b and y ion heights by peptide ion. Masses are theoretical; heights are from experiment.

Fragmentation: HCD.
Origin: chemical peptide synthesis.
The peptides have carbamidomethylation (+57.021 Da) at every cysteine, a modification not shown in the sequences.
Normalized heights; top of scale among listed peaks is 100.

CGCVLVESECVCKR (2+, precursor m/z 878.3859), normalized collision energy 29
175.119   8 y1 / 218.059   7 b2 / 378.090   74 b3 / 463.245   8 y3 / 477.158   31 b4 / 590.242   35 b5 / 689.311   16 b6 / 689.844   6 y11++ / 722.344   14 y5 / 769.860   8 y12++
851.386   8 y6 / 938.418   48 y7 / 1067.461   100 y8 / 1166.529   92 y9 / 1279.613   80 y10 / 1378.682   27 y11

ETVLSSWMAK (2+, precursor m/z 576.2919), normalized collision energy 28
147.113   10 y1 / 218.150   9 y2 / 231.098   14 b2 / 330.166   10 b3 / 349.190   7 y3 / 411.713   6 y7++ / 443.250   3 b4 / 461.247   2 y8++ / 511.771   1 y9++ / 530.282   1 b5
535.270   7 y4 / 622.302   28 y5 / 709.334   100 y6 / 803.393   1 b7 / 822.418   63 y7 / 921.486   25 y8 / 1022.534   2 y9

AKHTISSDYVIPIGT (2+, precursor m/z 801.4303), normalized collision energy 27
120.066   1 y1 / 177.087   1 y2 / 200.139   1 b2 / 290.171   3 y3 / 337.198   1 b3 / 387.224   100 y4 / 438.246   2 b4 / 500.308   7 y5 / 502.246   4 b9++ / 551.330   4 b5
551.780   10 b10++ / 608.322   8 b11++ / 638.362   2 b6 / 656.848   12 b12++ / 713.390   3 b13++ / 725.394   1 b7 / 741.901   1 b14++ / 840.421   3 b8 / 1003.484   5 b9 / 1102.553   23 b10
1215.637   70 b11 / 1312.690   1 b12 / 1425.774   1 b13

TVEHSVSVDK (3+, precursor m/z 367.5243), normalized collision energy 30
147.113   82 y1 / 201.123   37 b2 / 262.140   80 y2 / 361.208   15 y3 / 386.203   100 y7++ / 448.240   73 y4 / 450.725   30 y8++ / 467.225   8 b4 / 500.259   24 y9++ / 547.309   22 y5
634.341   90 y6 / 771.400   14 y7

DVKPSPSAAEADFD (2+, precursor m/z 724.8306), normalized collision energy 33
134.045   6 y1 / 215.103   16 b2 / 281.113   100 y2 / 343.198   6 b3 / 356.187   1 b7++ / 391.706   10 b8++ / 396.140   8 y3 / 427.224   20 b9++ / 440.250   3 b4 / 467.177   4 y4
491.746   13 b10++ / 527.282   19 b5 / 584.778   2 b12++ / 658.312   1 b13++ / 782.404   37 b8 / 853.441   33 b9 / 922.379   8 y9 / 982.484   24 b10 / 1053.521   22 b11 / 1106.464   9 y11
1168.548   94 b12 / 1234.559   6 y12

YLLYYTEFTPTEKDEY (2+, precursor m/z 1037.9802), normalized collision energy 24
182.081   4 y1 / 277.155   92 b2 / 311.124   3 y2 / 390.239   68 b3 / 426.151   3 y3 / 553.302   30 b4 / 554.246   20 y4 / 683.288   9 y5 / 716.365   14 b5 / 761.833   3 y12++
784.336   4 y6 / 817.413   10 b6 / 843.365   8 y13++ / 881.389   100 y7 / 882.922   10 b14++ / 899.907   14 y14++ / 946.456   10 b7 / 947.443   36 b15++ / 956.449   3 y15++ / 982.436   41 y8
1093.524   11 b8 / 1129.505   27 y9 / 1194.572   17 b9 / 1258.547   20 y10 / 1359.595   44 y11 / 1392.672   1 b11 / 1521.715   2 b12 / 1522.658   39 y12 / 1649.810   1 b13 / 1685.722   23 y13
1764.837   3 b14 / 1798.806   10 y14 / 1893.879   2 b15

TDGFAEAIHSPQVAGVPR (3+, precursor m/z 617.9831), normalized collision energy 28
175.119   2 y1 / 217.082   53 b2 / 272.172   10 y2 / 274.103   41 b3 / 371.240   3 y3 / 412.243   9 y8++ / 421.172   8 b4 / 428.262   22 y4 / 455.759   2 y9++ / 499.299   35 y5
524.288   26 y10++ / 580.830   11 y11++ / 598.367   19 y6 / 616.349   23 y12++ / 680.870   41 y13++ / 716.389   100 y14++ / 789.923   19 y15++ / 818.434   88 y16++ / 823.478   58 y8 / 875.947   21 y17++
910.510   46 y9 / 1047.569   31 y10

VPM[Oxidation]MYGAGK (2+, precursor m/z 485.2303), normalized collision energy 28
147.113   1 y1 / 197.128   2 b2 / 204.134   1 y2 / 275.171   1 y3 / 332.193   2 y4 / 344.164   1 b3 / 387.170   1 y7++ / 435.696   100 y8++ / 475.204   1 b4 / 495.256   3 y5
626.297   6 y6 / 638.268   1 b5 / 766.326   1 b7 / 773.332   8 y7 / 823.348   1 b8 / 870.385   7 y8

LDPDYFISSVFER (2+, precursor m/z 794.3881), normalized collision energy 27
175.119   3 y1 / 229.118   7 b2 / 304.162   2 y2 / 326.171   1 b3 / 441.198   2 b4 / 451.230   7 y3 / 550.298   4 y4 / 574.293   1 y9++ / 604.261   10 b5 / 631.806   1 y10++
637.330   13 y5 / 680.333   100 y11++ / 724.362   47 y6 / 737.846   3 y12++ / 751.330   10 b6 / 837.446   32 y7 / 864.414   4 b7 / 951.446   1 b8 / 984.515   31 y8 / 1038.478   1 b9
1147.578   13 y9 / 1262.605   6 y10 / 1359.658   9 y11 / 1474.685   1 y12

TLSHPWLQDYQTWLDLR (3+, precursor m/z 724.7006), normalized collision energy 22
175.119   15 y1 / 215.139   8 b2 / 288.203   40 y2 / 351.700   8 y5++ / 402.224   12 y6++ / 403.230   22 y3 / 439.230   10 b4 / 466.253   13 y7++ / 482.256   13 b8++ / 516.314   47 y4
539.769   29 b9++ / 547.785   14 y8++ / 621.301   25 b10++ / 669.328   9 y10++ / 685.330   37 b11++ / 702.393   74 y5 / 722.362   11 b6 / 735.854   42 b12++ / 803.441   100 y6 / 828.894   6 b13++
835.446   16 b7 / 931.500   41 y7 / 942.949   5 b15++ / 963.505   16 b8 / 979.481   13 y15++ / 999.491   5 b16++ / 1078.532   38 b9 / 1094.563   5 y8 / 1209.590   7 y9 / 1241.595   22 b10
1369.654   10 b11 / 1470.701   5 b12

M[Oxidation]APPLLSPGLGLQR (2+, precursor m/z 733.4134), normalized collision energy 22
175.119   1 y1 / 219.080   3 b2 / 316.133   2 b3 / 473.283   1 y4 / 526.269   2 b5 / 575.851   1 y11++ / 624.377   100 y12++ / 639.353   5 b6 / 659.896   1 y13++ / 726.385   3 b7
740.441   5 y7 / 827.473   7 y8 / 940.557   4 y9 / 1150.694   3 y11 / 1247.747   5 y12

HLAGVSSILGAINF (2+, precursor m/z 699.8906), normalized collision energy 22
166.086   13 y1 / 251.150   4 b2 / 280.129   93 y2 / 322.187   2 b3 / 383.216   2 b8++ / 393.213   26 y3 / 439.758   7 b9++ / 464.250   4 y4 / 468.269   50 b10++ / 478.277   10 b5
503.788   100 b11++ / 521.272   16 y5 / 560.330   67 b12++ / 565.309   3 b6 / 617.351   19 b13++ / 634.356   19 y6 / 652.341   3 b7 / 765.425   24 b8 / 878.509   43 b9 / 921.504   2 y9
935.531   15 b10 / 1006.568   81 b11 / 1119.652   84 b12 / 1233.695   4 b13

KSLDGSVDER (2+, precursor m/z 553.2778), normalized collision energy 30
175.119   31 y1 / 216.134   20 b2 / 304.162   100 y2 / 329.218   11 b3 / 662.310   35 y6 / 777.337   29 y7 / 802.394   55 b8 / 890.421   29 y8 / 977.453   63 y9

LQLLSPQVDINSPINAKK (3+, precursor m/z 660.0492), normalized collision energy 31
147.113   6 y1 / 242.150   100 b2 / 275.208   6 y2 / 346.245   6 y3 / 355.234   29 b3 / 379.232   2 y7++ / 436.253   2 y8++ / 460.288   8 y4 / 468.318   4 b4 / 492.795   2 y9++
550.309   1 y10++ / 555.350   6 b5 / 599.843   3 y11++ / 652.403   1 b6 / 663.872   4 y12++ / 670.425   25 y6 / 712.399   87 y13++ / 755.915   37 y14++ / 757.457   18 y7 / 780.461   4 b7
812.457   11 y15++ / 868.999   18 y16++ / 871.500   28 y8 / 933.028   2 y17++ / 984.584   12 y9 / 994.557   2 b9 / 1099.611   26 y10 / 1198.679   15 y11 / 1326.738   2 y12 / 1423.790   5 y13
1510.822   1 y14